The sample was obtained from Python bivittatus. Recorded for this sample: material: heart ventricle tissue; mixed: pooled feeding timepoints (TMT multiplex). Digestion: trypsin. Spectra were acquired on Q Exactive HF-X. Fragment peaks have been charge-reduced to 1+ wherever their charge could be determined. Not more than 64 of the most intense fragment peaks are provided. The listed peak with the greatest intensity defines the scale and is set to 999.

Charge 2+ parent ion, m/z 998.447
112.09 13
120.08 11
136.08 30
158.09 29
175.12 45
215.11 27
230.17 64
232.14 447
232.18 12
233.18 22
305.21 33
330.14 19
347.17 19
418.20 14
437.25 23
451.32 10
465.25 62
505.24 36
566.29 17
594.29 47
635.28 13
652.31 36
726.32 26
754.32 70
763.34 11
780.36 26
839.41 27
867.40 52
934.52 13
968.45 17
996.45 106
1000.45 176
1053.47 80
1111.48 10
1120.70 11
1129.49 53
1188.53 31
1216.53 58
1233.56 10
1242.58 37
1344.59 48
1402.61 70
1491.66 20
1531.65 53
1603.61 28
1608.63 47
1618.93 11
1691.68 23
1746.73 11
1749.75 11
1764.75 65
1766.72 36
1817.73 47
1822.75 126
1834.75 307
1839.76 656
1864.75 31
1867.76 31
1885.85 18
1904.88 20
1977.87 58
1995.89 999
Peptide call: (tmtpro)-C(cam)EC(cam)LEGYQFSADGR
P(correct): 99%
Other contenders: none found
Molecular formula: C77[13C]7H127N21[15N]2O29S2 | Cleavages seen: 13 of 13 | Order taken from the database: none
Peak identities: 175.12 y1, 232.14 y2, 347.17 y3, 418.20 y4, 505.24 y5, 652.31 y6, 780.36 y7, 1000.45 y9, 1129.49 y10, 1242.58 y11, 1402.61 y12, 1531.65 y13, 465.25 b1, 594.29 b2, 754.32 b3, 867.40 b4, 996.45 b5, 1053.47 b6, 1216.53 b7, 1344.59 b8, 1491.66 b9, 1764.75 b12, 158.09 y1-NH3, 215.11 y2-NH3, 330.14 y3-NH3, 635.28 y6-NH3, 763.34 y7-NH3, 1111.48 y10-H2O, 1746.73 b12-H2O, 437.25 a1, 566.29 a2, 726.32 a3, 839.41 a4, 968.45 a5, 1188.53 a7, 1995.89 prec, 112.09 Imm-R-NH3, 120.08 Imm-F, 136.08 Imm-Y, 305.21 tag ion